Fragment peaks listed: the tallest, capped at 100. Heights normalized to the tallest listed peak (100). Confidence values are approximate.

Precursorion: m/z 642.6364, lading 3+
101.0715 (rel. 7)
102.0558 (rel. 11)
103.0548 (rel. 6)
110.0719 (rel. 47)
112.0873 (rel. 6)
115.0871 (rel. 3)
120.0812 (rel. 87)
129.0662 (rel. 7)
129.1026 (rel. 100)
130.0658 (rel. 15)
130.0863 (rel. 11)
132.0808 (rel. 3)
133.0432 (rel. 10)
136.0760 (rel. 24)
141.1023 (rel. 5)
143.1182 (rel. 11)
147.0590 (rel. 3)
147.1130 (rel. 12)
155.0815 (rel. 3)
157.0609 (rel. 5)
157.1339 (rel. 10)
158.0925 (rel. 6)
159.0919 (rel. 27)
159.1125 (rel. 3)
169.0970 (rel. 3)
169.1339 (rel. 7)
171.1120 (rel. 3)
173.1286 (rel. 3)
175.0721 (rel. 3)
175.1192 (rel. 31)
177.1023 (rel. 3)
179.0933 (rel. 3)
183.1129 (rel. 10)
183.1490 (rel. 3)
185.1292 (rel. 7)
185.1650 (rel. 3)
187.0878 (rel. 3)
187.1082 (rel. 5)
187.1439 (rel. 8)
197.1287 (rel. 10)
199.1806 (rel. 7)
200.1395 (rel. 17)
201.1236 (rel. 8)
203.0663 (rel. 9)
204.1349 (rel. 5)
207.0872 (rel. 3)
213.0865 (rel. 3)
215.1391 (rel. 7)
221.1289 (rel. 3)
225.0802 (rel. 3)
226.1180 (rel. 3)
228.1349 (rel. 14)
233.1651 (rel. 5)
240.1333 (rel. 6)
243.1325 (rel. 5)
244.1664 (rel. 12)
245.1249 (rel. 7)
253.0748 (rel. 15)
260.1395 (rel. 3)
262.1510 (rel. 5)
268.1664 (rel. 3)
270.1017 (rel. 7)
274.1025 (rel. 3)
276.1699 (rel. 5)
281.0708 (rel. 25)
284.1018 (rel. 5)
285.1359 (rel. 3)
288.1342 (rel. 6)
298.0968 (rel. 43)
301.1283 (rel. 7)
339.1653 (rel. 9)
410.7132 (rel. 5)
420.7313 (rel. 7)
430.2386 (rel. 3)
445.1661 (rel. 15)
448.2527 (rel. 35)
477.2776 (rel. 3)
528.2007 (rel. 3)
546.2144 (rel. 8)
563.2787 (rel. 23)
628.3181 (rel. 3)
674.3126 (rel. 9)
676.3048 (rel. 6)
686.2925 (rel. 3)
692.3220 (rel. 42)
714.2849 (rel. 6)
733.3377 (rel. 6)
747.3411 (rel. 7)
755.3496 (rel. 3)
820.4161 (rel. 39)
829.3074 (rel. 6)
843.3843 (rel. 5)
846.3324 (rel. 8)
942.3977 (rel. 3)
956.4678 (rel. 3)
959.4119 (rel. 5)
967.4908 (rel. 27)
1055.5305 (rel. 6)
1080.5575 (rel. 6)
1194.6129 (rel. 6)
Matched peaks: 175.1192 (y(1)+ +R), 262.1510 (y(2)+ +S), 448.2527 (y(4)+ +SV), 563.2787 (y(5)+ +D), 692.3220 (y(6)+ +E), 820.4161 (y(7)+ +K), 410.7132 (y(7)++), 967.4908 (y(8)+ +F), 1194.6129 (y(10)+ +NL), 298.0968 (b(2)+ +C(+57.02)H), 445.1661 (b(3)+ +F), 546.2144 (b(4)+ +T), 846.3324 (b(6)+ +WN), 959.4119 (b(7)+ +L), 158.0925 (y(1)-NH3+), 245.1249 (y(2)-NH3+), 430.2386 (y(4)-H2O+), 674.3126 (y(6)-H2O+), 528.2007 (b(4)-H2O+), 714.2849 (b(5)-H2O+), 829.3074 (b(6)-NH3+), 942.3977 (b(7)-NH3+), 133.0432 (a(1)+), 270.1017 (a(2)+), 159.1125 (int(SV-CO)), 169.0970 (int(SV-H2O)), 175.0721 (int(DS-CO)), 187.1082 (int(SV)), 200.1395 (int(NL-CO)), 203.0663 (int(DS)), 228.1349 (int(NL)), 260.1395 (int(TW-CO)), 276.1699 (int(FK)), 285.1359 (int(HF)), 288.1342 (int(TW)), 301.1283 (int(WN)), 102.0558 (Imm-E), 110.0719 (Imm-H), 112.0873 (Imm-R-NH3), 120.0812 (Imm-F), 159.0919 (Imm-W)
Sequences that fit:
  C(+57.02)HFTWNLFKEDSVSR: 0.99
Molecular formula: C86H124N24O25S
Precursor error: -0.9 ppm
Matched intensity: 56%
Order not shown by the fragments: C1-H2, S12-V13

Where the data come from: Sampled organism(s): Homo sapiens. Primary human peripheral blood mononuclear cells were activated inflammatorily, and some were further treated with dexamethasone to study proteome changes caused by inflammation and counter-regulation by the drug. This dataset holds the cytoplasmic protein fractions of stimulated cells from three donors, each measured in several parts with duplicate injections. The sample: material: peripheral blood mononuclear cells; treatment: inflammatory stimulation; extract: cytoplasmic protein fraction; method: Q Exactive, shotgun LC-MS/MS. Digestion enzyme: trypsin. Fragmentation | HCD.